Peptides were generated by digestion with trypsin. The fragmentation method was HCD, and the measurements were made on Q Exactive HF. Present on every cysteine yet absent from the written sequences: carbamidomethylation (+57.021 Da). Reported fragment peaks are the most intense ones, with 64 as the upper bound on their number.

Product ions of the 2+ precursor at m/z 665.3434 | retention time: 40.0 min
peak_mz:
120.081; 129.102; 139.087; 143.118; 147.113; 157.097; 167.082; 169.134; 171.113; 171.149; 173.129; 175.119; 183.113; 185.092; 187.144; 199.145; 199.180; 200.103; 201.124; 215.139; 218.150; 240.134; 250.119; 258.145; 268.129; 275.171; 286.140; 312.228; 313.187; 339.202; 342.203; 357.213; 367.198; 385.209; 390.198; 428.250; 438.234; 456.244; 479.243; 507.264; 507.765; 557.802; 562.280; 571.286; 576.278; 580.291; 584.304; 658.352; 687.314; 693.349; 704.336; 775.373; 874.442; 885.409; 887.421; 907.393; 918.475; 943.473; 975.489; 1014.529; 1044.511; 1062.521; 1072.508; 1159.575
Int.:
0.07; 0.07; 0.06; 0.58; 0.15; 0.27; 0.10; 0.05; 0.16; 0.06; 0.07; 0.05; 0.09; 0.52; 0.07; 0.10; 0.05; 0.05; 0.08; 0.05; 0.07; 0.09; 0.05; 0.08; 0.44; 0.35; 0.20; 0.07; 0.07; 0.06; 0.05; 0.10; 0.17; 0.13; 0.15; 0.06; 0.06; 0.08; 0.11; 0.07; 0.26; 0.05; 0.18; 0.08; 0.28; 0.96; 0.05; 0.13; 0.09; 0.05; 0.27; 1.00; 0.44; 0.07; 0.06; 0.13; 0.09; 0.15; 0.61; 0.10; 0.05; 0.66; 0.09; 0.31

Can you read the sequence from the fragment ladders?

At charge 2+, a precursor m/z of 665.3434 gives a neutral mass of 1328.672 Da.

From the C-terminus, the y series, with water plus one proton (19.018) as its origin:
y1 147.113: +128.095 = K
y2 218.150: +71.037 = A
y3 275.171: +57.021 = G
y4 390.198: +115.027 = D
y5 576.278: +186.080 = W
y6 704.336: +128.058 = Q
y7 775.373: +71.037 = A
y8 874.442: +99.069 = V
y9 975.489: +101.047 = T
y10 1062.521: +87.032 = S
y11 1159.575: +97.054 = P
Gap between the last y ion and the whole peptide (MH+): 170.10 = a mass that would fit A + V, or G + L/I

Start at 1.007 (a proton) and follow the b series from the N-terminus:
b2 171.113: +170.106 = a mass that would fit A + V, or G + L/I
b ion 456.244: +285.131 = a mass that would fit E + R, or V + W

Together the steps give [170.106 Da]PSTVAQWDGAK, with each open stretch written as its mass.

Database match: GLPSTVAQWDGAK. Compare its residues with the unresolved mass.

GL accounts for the 170.106 gap (calc. 170.106).
Calculated mass 1328.672 Da; observed 1328.672 Da.

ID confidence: almost certain, 99%
Fragment assignments: 147.11 (y1), 218.15 (y2), 275.17 (y3), 390.20 (y4), 576.28 (y5), 704.34 (y6), 775.37 (y7), 874.44 (y8), 975.49 (y9), 1062.52 (y10), 1159.58 (y11), 580.29 (y11++), 171.11 (b2), 456.24 (b5), 129.10 (y1-H2O), 201.12 (y2-NH3), 258.15 (y3-NH3), 687.31 (y6-NH3), 479.24 (y9-H2O++), 1044.51 (y10-H2O), 571.29 (y11-H2O++), 438.23 (b5-H2O), 143.12 (a2), 428.25 (a5), 157.10 (int PS-CO), 167.08 (int PS-H2O), 185.09 (int PS), 200.10 (int AQ), 268.13 (int PST-H2O), 286.14 (int PST), 385.21 (int PSTV), 584.30 (int PSTVAQ)